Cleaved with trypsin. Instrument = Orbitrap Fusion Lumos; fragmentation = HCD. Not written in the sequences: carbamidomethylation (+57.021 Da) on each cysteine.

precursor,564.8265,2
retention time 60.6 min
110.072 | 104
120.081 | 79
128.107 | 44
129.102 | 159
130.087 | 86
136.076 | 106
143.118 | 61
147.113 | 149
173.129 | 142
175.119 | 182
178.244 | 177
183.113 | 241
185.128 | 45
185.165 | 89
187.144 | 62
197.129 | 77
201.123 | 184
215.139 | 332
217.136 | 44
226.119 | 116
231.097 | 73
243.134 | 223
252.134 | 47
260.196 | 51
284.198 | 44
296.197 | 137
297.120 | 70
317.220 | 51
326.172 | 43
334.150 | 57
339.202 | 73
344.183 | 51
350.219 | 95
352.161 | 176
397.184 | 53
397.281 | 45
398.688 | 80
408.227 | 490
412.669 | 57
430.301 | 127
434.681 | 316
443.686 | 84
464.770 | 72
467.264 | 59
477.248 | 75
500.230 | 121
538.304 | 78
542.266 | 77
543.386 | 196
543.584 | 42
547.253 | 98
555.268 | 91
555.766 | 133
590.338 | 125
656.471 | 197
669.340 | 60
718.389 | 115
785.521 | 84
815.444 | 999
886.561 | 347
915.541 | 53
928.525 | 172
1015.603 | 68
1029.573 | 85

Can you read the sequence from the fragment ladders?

Since the precursor at m/z 564.8265 has charge 2+, its neutral mass is 1127.638 Da.

Series: y; read from: C-terminus; start: water plus a proton (19.018):
y1 147.113: +128.095 = K
y 477.248: +330.135 = an unread stretch
y 590.338: +113.090 = L/I
y 718.389: +128.051 = Q
y 815.444: +97.055 = P
y 928.525: +113.081 = L/I
y 1029.573: +101.048 = T
The last y ion falls 99.07 short of MH+, which corresponds to V

These singly charged ions give only part of the sequence: VTLPQL{330.135}K. Each L may be isoleucine.

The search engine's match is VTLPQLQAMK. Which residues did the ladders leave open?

The gap of 330.135 is QAM, calculated 330.136.
Its calculated mass is 1127.637 Da, and the precursor gives 1127.638.

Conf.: 99%
Peaks accounted for:
ion	m/z
y1 +K	147.113
y4 +QAM	477.248
y5 +L	590.338
y6 +Q	718.389
y7 +P	815.444
y7²⁺	408.227
y8 +L	928.525
y8²⁺	464.770
y9 +T	1029.573
b2 +VT	201.123
y1-H2O	129.102
y1-NH3	130.087
b2-H2O	183.113
b3-H2O	296.197
a2	173.129
int LPQ	339.202
int PQLQ	467.264
int PQLQAM	669.340